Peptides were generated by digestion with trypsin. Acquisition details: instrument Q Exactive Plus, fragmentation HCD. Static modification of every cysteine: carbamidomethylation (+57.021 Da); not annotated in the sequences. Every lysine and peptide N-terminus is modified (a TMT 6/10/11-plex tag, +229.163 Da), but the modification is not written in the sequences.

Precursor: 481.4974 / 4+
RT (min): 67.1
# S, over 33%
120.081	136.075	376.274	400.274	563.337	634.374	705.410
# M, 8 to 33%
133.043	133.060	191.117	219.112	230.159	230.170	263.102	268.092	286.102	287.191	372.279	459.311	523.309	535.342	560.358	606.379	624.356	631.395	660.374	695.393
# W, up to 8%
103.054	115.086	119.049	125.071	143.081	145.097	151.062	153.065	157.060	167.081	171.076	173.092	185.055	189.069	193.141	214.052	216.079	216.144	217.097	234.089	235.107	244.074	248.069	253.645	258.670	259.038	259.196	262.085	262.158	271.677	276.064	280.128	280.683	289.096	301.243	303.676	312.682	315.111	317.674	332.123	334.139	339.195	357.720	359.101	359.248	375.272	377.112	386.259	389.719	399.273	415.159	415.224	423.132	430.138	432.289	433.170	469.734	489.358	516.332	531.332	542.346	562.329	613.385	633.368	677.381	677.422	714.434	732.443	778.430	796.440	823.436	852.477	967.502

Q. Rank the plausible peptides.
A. GLYAAFDCTATM[+15.9949]K (prob. 99%)

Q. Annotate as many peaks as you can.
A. 115.09 (int AA-CO) | 120.08 (Imm-F) | 133.04 (Imm-C(cam)) | 136.08 (Imm-Y) | 143.08 (int AA) | 145.10 (int TA-CO) | 173.09 (int TA) | 191.12 (int AF-CO) | 219.11 (int AF) | 230.16 (y2-CH4SO^2+) | 230.17 (cleaved tag) | 234.09 (int CT-CO) | 235.11 (int YA) | 244.07 (int CT-H2O) | 248.07 (int DC-CO) | 253.65 (y2-NH3^2+) | 259.20 (a1) | 262.09 (int CT) | 262.16 (y2^2+) | 263.10 (int FD) | 276.06 (int DC) | 280.68 (y3-CH4SO^2+) | 287.19 (b1) | 303.68 (y3-H2O^2+) | 312.68 (y3^2+) | 334.14 (int AFD) | 339.20 (y4-H2O^2+) | 359.10 (int DCT-H2O) | 359.25 (y1-NH3) | 372.28 (a2) | 376.27 (y1) | 377.11 (int DCT) | 389.72 (y5-H2O^2+) | 400.27 (b2) | 423.13 (int FDC) | 459.31 (y2-CH4SO) | 469.73 (y6-H2O^2+) | 523.31 (y2) | 535.34 (a3) | 560.36 (y3-CH4SO) | 563.34 (b3) | 606.38 (a4) | 624.36 (y3) | 631.40 (y4-CH4SO) | 634.37 (b4) | 677.38 (y4-H2O) | 695.39 (y4) | 705.41 (b5) | 732.44 (y5-CH4SO) | 778.43 (y5-H2O) | 796.44 (y5) | 852.48 (b6) | 967.50 (b7)